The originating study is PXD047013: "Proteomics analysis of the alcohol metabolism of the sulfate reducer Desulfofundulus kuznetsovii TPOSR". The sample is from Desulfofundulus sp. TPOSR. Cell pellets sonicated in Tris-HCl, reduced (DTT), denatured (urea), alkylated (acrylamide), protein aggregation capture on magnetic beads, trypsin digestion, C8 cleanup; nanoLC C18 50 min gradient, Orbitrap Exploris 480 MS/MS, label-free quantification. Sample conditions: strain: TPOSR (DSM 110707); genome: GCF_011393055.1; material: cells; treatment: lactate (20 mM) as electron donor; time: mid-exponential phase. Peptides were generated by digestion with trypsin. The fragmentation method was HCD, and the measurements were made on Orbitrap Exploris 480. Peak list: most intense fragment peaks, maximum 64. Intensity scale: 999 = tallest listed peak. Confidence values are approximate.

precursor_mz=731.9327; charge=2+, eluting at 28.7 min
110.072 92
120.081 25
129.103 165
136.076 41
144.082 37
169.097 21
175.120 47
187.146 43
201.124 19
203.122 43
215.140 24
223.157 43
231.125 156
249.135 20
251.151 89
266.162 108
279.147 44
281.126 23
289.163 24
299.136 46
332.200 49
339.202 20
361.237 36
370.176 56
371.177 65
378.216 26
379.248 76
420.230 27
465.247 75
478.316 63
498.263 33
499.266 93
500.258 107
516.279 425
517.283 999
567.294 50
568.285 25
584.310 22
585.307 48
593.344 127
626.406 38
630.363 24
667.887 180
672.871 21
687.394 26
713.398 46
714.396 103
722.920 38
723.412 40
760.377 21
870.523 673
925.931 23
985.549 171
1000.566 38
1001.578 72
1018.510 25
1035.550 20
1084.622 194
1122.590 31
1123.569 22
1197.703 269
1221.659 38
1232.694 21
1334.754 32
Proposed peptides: {"KHLVDPFPLLQR": "99%"}
Modified residues: none; Bond coverage: 7 of 11; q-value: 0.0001; From protein: Heterodisulfide reductase subunit B (SAMN02745219_00999, A0A1M6DU41); Position in protein: 267-278; Residues whose order the peaks leave open: P6-F7, P8-Q11
Annotation: y(1) = 175.12, y(5) = 626.41, y(7) = 870.52, y(8) = 985.55, y(9) = 1084.62, y(10) = 1197.70, y(11) = 1334.75, y(11)²⁺ = 667.89, b(2) = 266.16, b(3) = 379.25, b(4) = 478.32, b(5) = 593.34, b(2)-NH3 = 249.14, b(3)-H2O = 361.24, precursor-H2O²⁺ = 722.92, precursor-NH3²⁺ = 723.41, internal HLVD = 465.25, imm H = 110.07, imm F = 120.08